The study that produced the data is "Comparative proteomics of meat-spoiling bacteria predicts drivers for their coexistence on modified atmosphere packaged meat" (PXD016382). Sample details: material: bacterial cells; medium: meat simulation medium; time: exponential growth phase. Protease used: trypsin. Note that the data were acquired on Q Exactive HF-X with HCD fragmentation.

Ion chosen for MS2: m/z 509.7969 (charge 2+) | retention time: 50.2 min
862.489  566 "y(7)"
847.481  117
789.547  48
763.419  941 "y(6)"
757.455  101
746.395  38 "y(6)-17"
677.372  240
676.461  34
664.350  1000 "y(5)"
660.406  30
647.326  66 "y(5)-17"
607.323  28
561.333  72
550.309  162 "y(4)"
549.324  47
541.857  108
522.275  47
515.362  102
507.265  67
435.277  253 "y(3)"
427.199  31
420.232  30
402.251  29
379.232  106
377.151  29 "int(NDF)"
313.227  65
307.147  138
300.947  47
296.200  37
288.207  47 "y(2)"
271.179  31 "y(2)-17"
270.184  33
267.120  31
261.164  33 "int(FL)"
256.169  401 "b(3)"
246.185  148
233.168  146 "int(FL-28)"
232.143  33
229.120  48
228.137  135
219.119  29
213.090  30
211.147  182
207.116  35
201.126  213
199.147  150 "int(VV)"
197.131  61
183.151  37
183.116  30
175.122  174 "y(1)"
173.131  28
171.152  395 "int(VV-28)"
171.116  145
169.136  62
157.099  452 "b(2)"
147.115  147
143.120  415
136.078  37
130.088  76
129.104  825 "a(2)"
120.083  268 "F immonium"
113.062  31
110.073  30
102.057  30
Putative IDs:
#1 GVVVNDFLR 0.99
Mods: none | Error: +18.2 ppm | Intensity explained: 63%